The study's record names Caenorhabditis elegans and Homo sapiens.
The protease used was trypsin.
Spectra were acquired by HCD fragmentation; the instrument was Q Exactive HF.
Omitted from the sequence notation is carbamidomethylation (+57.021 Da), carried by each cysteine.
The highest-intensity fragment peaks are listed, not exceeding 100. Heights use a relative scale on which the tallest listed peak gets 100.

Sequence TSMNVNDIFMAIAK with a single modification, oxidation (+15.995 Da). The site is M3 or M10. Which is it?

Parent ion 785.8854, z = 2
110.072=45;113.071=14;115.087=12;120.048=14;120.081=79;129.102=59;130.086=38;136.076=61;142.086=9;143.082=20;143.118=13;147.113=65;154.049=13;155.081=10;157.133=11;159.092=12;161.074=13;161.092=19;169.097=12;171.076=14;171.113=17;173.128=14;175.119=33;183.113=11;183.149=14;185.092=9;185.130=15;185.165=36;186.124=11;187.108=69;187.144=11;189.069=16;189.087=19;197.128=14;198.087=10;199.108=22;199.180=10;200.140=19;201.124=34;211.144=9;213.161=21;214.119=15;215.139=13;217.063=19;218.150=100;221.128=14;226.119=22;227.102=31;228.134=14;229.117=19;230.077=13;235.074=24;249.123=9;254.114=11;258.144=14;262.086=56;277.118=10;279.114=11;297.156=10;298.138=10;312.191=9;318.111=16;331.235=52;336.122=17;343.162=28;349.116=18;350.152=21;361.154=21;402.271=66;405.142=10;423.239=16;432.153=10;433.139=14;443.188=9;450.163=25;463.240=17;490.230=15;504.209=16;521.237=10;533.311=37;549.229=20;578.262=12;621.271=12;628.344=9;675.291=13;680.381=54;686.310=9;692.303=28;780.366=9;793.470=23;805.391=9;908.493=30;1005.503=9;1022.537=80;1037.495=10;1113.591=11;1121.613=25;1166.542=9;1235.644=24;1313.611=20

Localization to M3 is in line with y5 at 533.311, y6 at 680.381 and y9 at 1022.537; localization to M10 is not. M3 carries the modification: TSM[Oxidation]NVNDIFMAIAK.

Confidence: 99%
Peaks accounted for:
120.081  Imm-F
129.102  y1-H2O
130.086  y1-NH3
147.113  y1
161.092  a2
171.076  b2-H2O
189.087  b2
200.140  y2-H2O
201.124  y2-NH3
218.150  y2
318.111  b3-H2O
331.235  y3
336.122  b3
343.162  internal NDI
349.116  internal SM[Oxidation]N
350.152  internal FMA
361.154  internal M[Oxidation]NV
402.271  y4
432.153  b4-H2O
433.139  b4-NH3
443.188  internal NVND
450.163  b4
463.240  internal IFMA
490.230  internal NDIF
521.237  a5
533.311  y5
549.229  b5
680.381  y6
793.470  y7
908.493  y8
1005.503  y9-NH3
1022.537  y9
1121.613  y10
1235.644  y11